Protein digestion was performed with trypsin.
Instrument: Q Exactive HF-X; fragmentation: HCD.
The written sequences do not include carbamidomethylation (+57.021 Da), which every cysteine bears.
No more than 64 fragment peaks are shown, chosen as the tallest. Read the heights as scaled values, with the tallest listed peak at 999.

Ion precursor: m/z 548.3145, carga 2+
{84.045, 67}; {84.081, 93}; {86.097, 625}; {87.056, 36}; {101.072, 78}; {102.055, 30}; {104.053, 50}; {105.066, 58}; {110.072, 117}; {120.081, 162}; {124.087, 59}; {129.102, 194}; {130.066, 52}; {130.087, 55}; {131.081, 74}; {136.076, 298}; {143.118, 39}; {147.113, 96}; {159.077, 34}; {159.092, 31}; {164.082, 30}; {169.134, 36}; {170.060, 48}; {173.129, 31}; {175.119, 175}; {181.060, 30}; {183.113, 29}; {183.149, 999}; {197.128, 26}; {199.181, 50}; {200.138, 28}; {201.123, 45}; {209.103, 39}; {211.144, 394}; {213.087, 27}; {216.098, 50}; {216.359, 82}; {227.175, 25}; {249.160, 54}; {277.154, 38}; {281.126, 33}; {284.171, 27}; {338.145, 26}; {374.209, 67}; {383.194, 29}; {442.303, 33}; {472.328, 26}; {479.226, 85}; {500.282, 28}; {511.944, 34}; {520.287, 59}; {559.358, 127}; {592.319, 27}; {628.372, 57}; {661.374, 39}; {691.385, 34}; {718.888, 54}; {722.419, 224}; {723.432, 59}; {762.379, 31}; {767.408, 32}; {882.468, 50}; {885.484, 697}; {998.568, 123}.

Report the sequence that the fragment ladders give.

Precursor neutral mass is 1094.614 Da (m/z 548.3145, charge state 2+).

y-ion ladder, read starting at the C-terminus, from H2O plus a proton (19.018):
y1 175.119: +156.101 = R
y? 472.328: +297.209 = a gap (residues unknown)
y? 559.358: +87.030 = S
y? 722.419: +163.061 = Y
y? 885.484: +163.065 = Y
y? 998.568: +113.084 = L/I
Going from the last y ion to the whole peptide (MH+): 97.05 = P

b ladder as read from the N-terminus, with a proton (1.007) as the base:
b2 211.144: +210.137 = perhaps L/I + P (order unknown)
b3 374.209: +163.065 = Y

What the steps support is PLYYS(297.209 Da)R; they leave the rest open. Each L may be isoleucine.

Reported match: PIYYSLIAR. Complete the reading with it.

Gap 297.209 -> LIA (297.205)
Its calculated mass is 1094.612 Da, and the precursor gives 1094.614.

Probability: 0.99
Labelled peaks: 175.119 -> y1, 472.328 -> y4, 559.358 -> y5, 722.419 -> y6, 885.484 -> y7, 998.568 -> y8, 211.144 -> b2, 374.209 -> b3, 183.149 -> a2, 173.129 -> int(SL-CO), 183.113 -> int(SL-H2O), 199.181 -> int(LI-CO), 201.123 -> int(SL), 227.175 -> int(LI), 249.160 -> int(IY-CO), 277.154 -> int(IY), 86.097 -> Imm-L/I, 136.076 -> Imm-Y